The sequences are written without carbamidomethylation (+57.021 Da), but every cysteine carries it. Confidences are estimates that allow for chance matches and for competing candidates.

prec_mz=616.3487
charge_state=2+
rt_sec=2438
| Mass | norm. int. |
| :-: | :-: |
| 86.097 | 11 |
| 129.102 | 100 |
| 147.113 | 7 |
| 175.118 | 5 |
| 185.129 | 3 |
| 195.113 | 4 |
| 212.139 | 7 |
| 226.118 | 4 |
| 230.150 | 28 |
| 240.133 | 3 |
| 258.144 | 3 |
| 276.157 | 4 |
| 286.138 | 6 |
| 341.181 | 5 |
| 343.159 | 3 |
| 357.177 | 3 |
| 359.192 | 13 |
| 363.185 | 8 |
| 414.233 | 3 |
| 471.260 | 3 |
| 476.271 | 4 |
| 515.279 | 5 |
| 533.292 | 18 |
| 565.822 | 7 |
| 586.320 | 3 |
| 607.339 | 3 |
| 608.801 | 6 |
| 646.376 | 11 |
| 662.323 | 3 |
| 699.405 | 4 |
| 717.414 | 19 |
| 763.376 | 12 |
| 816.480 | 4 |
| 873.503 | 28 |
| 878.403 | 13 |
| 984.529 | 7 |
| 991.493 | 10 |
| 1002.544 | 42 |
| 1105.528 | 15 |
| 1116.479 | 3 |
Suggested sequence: TKEGVAIGLSEK
Assignment confidence: confident
Modified residues: none; Theoretical neutral mass: 1230.6820 Da; Mass error: +0.7 ppm; Taxon: Bacillus atrophaeus; Stretches of unproven order: none
Annotation:
- y1, 147.113
- y2, 276.157
- y3, 363.185
- y4, 476.271
- y5, 533.292
- y6, 646.376
- y7, 717.414
- y8, 816.480
- y9, 873.503
- y10, 1002.544
- y11++, 565.822
- b2, 230.150
- b3, 359.192
- b5, 515.279
- b6, 586.320
- b7, 699.405
- y1-H2O, 129.102
- y2-H2O, 258.144
- y10-H2O, 984.529
- b2-H2O, 212.139
- b3-H2O, 341.181
- parent-H2O++, 607.339
- AI internal, 185.129
- EGV internal, 286.138
- EGVA internal, 357.177
- KEGV internal, 414.233
- imm(L/I), 86.097

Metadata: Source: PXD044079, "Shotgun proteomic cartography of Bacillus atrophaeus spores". The sample material stems from Bacillus atrophaeus ATCC 9372. Shotgun proteomics was used to catalogue the proteome of Bacillus atrophaeus spores, a biological indicator used to test decontamination procedures. Four spore protein samples were analysed. Sample details: strain: ATCC 9372; material: spores; extract: SDS-PAGE single band, trypsin digest. Proteolytic enzyme: trypsin. Instrument = Q Exactive HF.